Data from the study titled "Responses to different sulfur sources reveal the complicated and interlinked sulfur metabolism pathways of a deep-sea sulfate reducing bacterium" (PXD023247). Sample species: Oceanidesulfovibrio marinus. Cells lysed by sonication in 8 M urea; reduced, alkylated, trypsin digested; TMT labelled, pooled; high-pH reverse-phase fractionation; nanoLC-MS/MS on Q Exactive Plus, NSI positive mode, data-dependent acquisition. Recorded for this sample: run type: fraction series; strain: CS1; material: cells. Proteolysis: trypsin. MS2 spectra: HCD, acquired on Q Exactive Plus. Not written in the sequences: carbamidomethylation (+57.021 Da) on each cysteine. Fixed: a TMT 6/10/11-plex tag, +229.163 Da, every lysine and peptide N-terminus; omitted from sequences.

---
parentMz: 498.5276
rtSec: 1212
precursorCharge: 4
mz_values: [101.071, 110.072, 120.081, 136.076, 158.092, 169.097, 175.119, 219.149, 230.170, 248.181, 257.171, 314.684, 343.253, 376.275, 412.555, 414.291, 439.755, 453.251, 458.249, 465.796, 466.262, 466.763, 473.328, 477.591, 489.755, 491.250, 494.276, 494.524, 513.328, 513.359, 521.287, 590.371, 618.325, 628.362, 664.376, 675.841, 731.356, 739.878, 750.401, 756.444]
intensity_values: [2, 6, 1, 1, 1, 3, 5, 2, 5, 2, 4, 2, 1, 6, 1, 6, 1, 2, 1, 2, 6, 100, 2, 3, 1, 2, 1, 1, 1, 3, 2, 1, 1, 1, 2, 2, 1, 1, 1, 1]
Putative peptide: IAVQDGHYHIDHK
Reliability: 0.99
Alternatives: n/a
Modifications: only the fixed ones
Chemical formula: C84[13C]8H141N23[15N]2O24
Monoisotopic mass: 1990.0790 Da
Explained intensity: 78%
Precursor neutral mass: 1990.081 Da
Residues whose order the peaks leave open: G6-H7, H9-I10
Peaks accounted for: 466.763 = b7-H2O++, 414.291 = b2+, 376.275 = y1+, 110.072 = Imm-H, 230.170 = tag ion, 257.171 = y2++, 513.359 = b3+, 675.841 = y9++, 521.287 = y6++, 101.071 = Imm-Q, 314.684 = y3++, 628.362 = y3+, 136.076 = Imm-Y, 343.253 = b1+, 412.555 = y8+++, 618.325 = y8++, 513.328 = y2+, 439.755 = y5++, 756.444 = b5+, 739.878 = b11++